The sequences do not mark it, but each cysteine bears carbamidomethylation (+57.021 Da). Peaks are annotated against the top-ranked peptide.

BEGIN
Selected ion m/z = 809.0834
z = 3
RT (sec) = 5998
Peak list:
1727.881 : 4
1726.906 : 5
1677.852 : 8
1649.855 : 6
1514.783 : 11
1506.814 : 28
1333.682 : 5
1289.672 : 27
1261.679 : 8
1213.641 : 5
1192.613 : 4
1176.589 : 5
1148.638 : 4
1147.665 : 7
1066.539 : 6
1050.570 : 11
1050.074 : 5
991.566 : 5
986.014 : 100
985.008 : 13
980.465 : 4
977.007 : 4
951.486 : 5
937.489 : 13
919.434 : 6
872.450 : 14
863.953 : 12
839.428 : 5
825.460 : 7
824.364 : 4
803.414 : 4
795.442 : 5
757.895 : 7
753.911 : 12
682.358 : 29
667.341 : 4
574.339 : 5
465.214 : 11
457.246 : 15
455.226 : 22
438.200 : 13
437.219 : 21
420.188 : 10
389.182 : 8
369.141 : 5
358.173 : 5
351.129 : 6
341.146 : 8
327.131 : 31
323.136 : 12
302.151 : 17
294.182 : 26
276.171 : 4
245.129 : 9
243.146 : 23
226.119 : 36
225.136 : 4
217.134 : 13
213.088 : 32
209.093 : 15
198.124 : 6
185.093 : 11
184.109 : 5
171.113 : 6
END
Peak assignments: 294.18: y2 +FK; 457.25: y3 +Y; 682.36: y5 +PQ; 795.44: y6 +L; 991.57: y8 +PV; 1147.67: y9 +R; 574.34: y9^2; 1506.81: y12 +PFD; 753.91: y12^2; 1726.91: y14 +GY; 863.95: y14^2; 937.49: y15^2 +F; 986.01: y16^2 +P; 213.09: b2 +PD; 327.13: b3 +N; 455.23: b4 +K; 919.43: b8; 872.45: b15^2; 985.01: b17^2 +PQ; 1066.54: b18^2 +Y; 276.17: y2-18; 977.01: y16-18^2; 437.22: b4-18; 438.20: b4-17; 185.09: a2; 803.41: precursor-17^3; 198.12: int(PQ-28); 217.13: int(PF-28); 226.12: int(PQ); 243.15: int(NK); 245.13: int(PF); 302.15: int(PFG); 358.17: int(DNK); 389.18: int(PQY); 465.21: int(PFGY)
Candidate sequences:
#1 PDNKPFGYPFDRPVLPQYFK [confident, 99%]
Calculated mass: 2424.2267 Da
Precursor error: +0.7 ppm
Bonds covered: 12 of 19
Specificity: one end was not made by the enzyme

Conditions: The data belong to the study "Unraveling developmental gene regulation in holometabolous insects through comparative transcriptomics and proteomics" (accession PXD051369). This one is from Bombyx mori. Sample details: material: whole animal; time: pupa, day 3 post-pupation; stage: pupa. Protease for the digest: trypsin. Precursors were fragmented using HCD; instrument: Orbitrap Exploris 480.